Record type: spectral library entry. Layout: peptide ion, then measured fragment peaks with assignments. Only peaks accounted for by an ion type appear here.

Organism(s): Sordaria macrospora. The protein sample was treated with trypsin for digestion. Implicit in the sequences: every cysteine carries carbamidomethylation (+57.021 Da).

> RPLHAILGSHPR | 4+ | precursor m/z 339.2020
157.134 = 50 internal AI-CO;
175.119 = 41 y(1);
185.128 = 11 internal AI;
252.658 = 6 b(4)^2;
254.160 = 18 b(2);
255.143 = 7 y(2)-NH3;
272.172 = 100 y(2);
288.172 = 10 b(5)^2;
349.235 = 8 b(3)-H2O;
367.246 = 79 b(3);
496.270 = 8 y(4);
504.300 = 11 b(4);
553.281 = 60 y(5);
575.340 = 37 b(5);
666.369 = 59 y(6);
688.429 = 8 b(6)
Confidence: 0.99

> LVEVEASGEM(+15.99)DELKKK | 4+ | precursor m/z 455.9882
129.102 = 70 y(1)-H2O;
130.086 = 20 y(1)-NH3;
141.066 = 6 internal AS-H2O;
145.061 = 9 internal SG;
147.113 = 30 y(1);
159.076 = 14 internal AS;
185.165 = 74 a(2);
187.071 = 10 internal GE;
201.087 = 6 internal EA;
201.123 = 42 internal VE-CO;
211.108 = 12 internal VE-H2O;
213.159 = 58 b(2);
229.118 = 36 internal VE;
242.185 = 5 internal LK;
257.197 = 17 y(2)-H2O;
274.103 = 8 internal SGE;
275.207 = 23 y(2);
340.148 = 9 internal EVE-H2O;
342.202 = 69 b(3);
358.159 = 13 internal EVE;
394.200 = 7 y(10)^3;
403.303 = 9 y(3);
413.275 = 6 a(4);
441.271 = 29 b(4);
516.388 = 8 y(4);
570.312 = 11 b(5);
645.432 = 15 y(5);
681.831 = 11 y(12)-H2O^2;
760.455 = 18 y(6);
843.493 = 23 y(7)-CH4SO;
1018.521 = 13 y(8)-H2O;
1029.551 = 40 y(9)-CH4SO;
1036.530 = 15 y(8);
1075.538 = 14 y(9)-H2O;
1093.555 = 100 y(9);
1116.588 = 32 y(10)-CH4SO;
1162.581 = 25 y(10)-H2O;
1180.589 = 99 y(10);
1233.608 = 26 y(11)-H2O;
1251.623 = 36 y(11);
1461.732 = 6 y(13)-H2O
Confidence: 0.99

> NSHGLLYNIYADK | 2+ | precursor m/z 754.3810
129.103 = 17 y(1)-H2O;
130.086 = 10 y(1)-NH3;
136.075 = 25 imm(Y);
147.113 = 27 y(1);
195.088 = 16 internal HG;
207.088 = 3 internal SH-H2O;
225.098 = 9 internal SH;
244.129 = 6 y(2)-H2O;
262.140 = 40 y(2);
278.113 = 5 internal YN;
308.171 = 8 internal HGL;
321.130 = 21 b(3)-H2O;
322.115 = 3 b(3)-NH3;
333.176 = 34 y(3);
339.140 = 21 b(3);
350.133 = 4 internal YAD;
379.137 = 7 b(4)-NH3;
391.197 = 9 internal LYN;
396.162 = 24 b(4);
421.254 = 7 internal HGLL;
481.252 = 11 a(5);
496.240 = 49 y(4);
509.246 = 27 b(5);
605.305 = 5 b(6)-NH3;
609.322 = 12 y(5);
622.332 = 24 b(6);
644.832 = 4 y(11)-H2O^2;
653.841 = 53 y(11)^2;
697.358 = 7 y(12)^2;
723.368 = 20 y(6);
745.861 = 7 p-NH3^2;
785.399 = 13 b(7);
882.419 = 4 b(8)-NH3;
886.434 = 49 y(7);
899.436 = 34 b(8);
995.499 = 4 b(9)-NH3;
999.514 = 46 y(8);
1012.524 = 25 b(9);
1112.595 = 27 y(9);
1169.618 = 100 y(10);
1175.588 = 8 b(10);
1306.662 = 7 y(11);
1361.640 = 4 b(12)
Confidence: 0.99

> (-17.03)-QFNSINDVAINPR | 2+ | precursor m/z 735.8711
120.081 = 1 imm(F);
173.128 = 4 internal SI-CO;
174.087 = 3 internal NS-CO;
175.119 = 11 y(1);
184.071 = 7 internal NS-H2O;
201.124 = 1 internal SI;
202.081 = 5 internal NS;
230.077 = 2 internal ND;
231.113 = 7 a(2);
255.145 = 8 y(2)-NH3;
259.108 = 9 b(2);
272.172 = 38 y(2);
297.155 = 1 internal NSI-H2O;
315.167 = 1 internal NSI;
329.144 = 2 internal NDV;
343.160 = 1 internal IND;
368.203 = 1 y(3)-H2O;
369.187 = 7 y(3)-NH3;
373.151 = 25 b(3);
386.214 = 48 y(3);
400.182 = 3 internal NDVA;
430.193 = 3 internal SIND;
432.188 = 9 a(4);
442.171 = 69 b(4)-H2O;
460.183 = 29 b(4);
499.298 = 17 y(4);
545.274 = 5 a(5);
555.256 = 17 b(5)-H2O;
570.336 = 53 y(5);
573.267 = 9 b(5);
669.403 = 27 y(6);
687.307 = 1 b(6);
784.437 = 18 y(7);
785.306 = 3 b(7)-NH3;
802.338 = 10 b(7);
881.449 = 9 y(8)-NH3;
898.473 = 100 y(8);
1011.561 = 13 y(9)
Confidence: 0.99

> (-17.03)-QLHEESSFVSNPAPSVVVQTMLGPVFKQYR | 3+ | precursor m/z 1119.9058
266.150 = 11 internal PAP;
284.160 = 9 internal PSV;
334.185 = 5 a(3);
362.182 = 26 b(3);
383.229 = 16 internal PSVV;
463.229 = 5 a(4);
466.240 = 7 y(3);
491.224 = 25 b(4);
551.320 = 6 internal PAPSVV;
594.332 = 8 y(4);
620.266 = 39 b(5);
689.285 = 10 b(6)-H2O;
707.301 = 26 b(6);
741.405 = 9 y(5);
776.319 = 22 b(7)-H2O;
794.326 = 12 b(7);
838.387 = 5 b(16)-NH3^2;
913.401 = 6 a(8);
923.390 = 45 b(8)-H2O;
937.525 = 41 y(7);
941.397 = 22 b(8);
994.551 = 100 y(8);
1040.466 = 53 b(9);
1107.630 = 54 y(9);
1109.476 = 19 b(10)-H2O;
1114.224 = 6 p-NH3^3;
1127.497 = 19 b(10);
1209.138 = 7 y(22)^2;
1223.533 = 28 b(11)-H2O;
1238.668 = 33 y(10);
1241.542 = 40 b(11);
1338.579 = 4 b(12);
1339.708 = 51 y(11);
1392.594 = 6 b(13)-NH3;
1409.633 = 52 b(13);
1450.734 = 6 y(12)-NH3;
1467.784 = 25 y(12);
1566.849 = 45 y(13);
1665.896 = 14 y(14);
1791.821 = 9 b(17);
1890.886 = 5 b(18);
1949.062 = 73 y(17);
2117.136 = 76 y(19);
2231.166 = 13 y(20);
2318.250 = 33 y(21);
2651.381 = 14 y(24)
Confidence: 0.99